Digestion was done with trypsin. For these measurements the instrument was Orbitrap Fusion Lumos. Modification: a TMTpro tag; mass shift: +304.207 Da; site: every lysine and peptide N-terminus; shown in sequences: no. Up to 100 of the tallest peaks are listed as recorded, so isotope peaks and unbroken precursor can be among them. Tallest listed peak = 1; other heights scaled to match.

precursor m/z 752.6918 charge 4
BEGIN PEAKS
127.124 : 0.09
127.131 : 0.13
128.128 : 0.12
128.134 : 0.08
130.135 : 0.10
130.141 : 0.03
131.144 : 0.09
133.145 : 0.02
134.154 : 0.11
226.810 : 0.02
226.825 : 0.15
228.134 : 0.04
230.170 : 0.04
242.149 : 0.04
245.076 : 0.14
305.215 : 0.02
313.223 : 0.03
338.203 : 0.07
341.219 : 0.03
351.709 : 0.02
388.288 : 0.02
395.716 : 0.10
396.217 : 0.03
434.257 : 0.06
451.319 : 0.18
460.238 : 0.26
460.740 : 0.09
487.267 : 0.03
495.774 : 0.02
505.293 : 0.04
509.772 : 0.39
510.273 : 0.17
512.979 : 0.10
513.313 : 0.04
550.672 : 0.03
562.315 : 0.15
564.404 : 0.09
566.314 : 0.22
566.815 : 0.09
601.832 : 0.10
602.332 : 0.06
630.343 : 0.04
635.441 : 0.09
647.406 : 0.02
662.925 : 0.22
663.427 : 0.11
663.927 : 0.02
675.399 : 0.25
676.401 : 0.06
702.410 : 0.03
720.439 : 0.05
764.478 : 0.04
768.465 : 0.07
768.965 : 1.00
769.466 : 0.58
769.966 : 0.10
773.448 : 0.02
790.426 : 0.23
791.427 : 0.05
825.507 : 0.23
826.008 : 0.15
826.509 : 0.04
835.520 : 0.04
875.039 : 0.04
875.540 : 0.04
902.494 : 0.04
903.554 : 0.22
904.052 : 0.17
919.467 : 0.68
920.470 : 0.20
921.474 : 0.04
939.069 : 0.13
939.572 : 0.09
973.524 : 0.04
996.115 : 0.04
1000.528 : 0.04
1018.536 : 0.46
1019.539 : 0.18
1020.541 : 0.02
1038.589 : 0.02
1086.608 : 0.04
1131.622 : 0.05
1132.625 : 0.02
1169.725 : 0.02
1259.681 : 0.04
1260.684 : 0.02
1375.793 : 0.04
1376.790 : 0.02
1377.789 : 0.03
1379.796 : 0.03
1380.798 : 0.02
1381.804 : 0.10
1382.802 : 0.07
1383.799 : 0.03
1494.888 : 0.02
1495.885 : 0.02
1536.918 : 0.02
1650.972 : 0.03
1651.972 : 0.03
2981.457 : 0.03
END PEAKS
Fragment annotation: 127.12: reporter ion, 127.13: reporter ion, 128.13: reporter ion, 128.13: reporter ion, 130.14: reporter ion, 130.14: reporter ion, 131.14: reporter ion, 133.15: reporter ion, 134.15: reporter ion, 228.13: int(AGV), 242.15: int(AGI), 245.08: int(DE), 305.22: cleaved tag, 341.22: int(VIAG), 434.26: b1, 451.32: y1, 505.29: b2, 512.98: y9^3, 513.31: y9^3 iso1, 550.67: y10^3, 562.32: b3, 564.40: y2, 635.44: y3, 647.41: a4, 662.93: y7^2, 663.43: y7^2 iso1, 663.93: y7^2 iso2, 675.40: b4, 676.40: b4 iso1, 702.41: int(PDGK), 720.44: y8^2, 764.48: y4, 768.97: y9^2, 769.47: y9^2 iso1, 769.97: y9^2 iso2, 773.45: int(PDGKA), 790.43: b5, 791.43: b5 iso1, 825.51: y10^2, 826.01: y10^2 iso1, 826.51: y10^2 iso2, 835.52: y5, 875.04: y11^2, 875.54: y11^2 iso1, 902.49: int(PDGKAE), 903.55: y12^2, 904.05: y12^2 iso1, 919.47: b6, 920.47: b6 iso1, 921.47: b6 iso2, 939.07: y13^2, 939.57: y13^2 iso1, 1000.53: b7-H2O, 1018.54: b7, 1019.54: b7 iso1, 1020.54: b7 iso2, 1131.62: b8, 1132.63: b8 iso1, 1259.68: b10, 1260.68: b10 iso1, 1536.92: y9
Possible identities:
1. EAGIDEVIAGVLPDGKAEAIK, 0.99
Modified residues: only the fixed ones; Elemental formula: C116[13C]21H230N26[15N]6O41; Theoretical neutral mass: 3006.7423 Da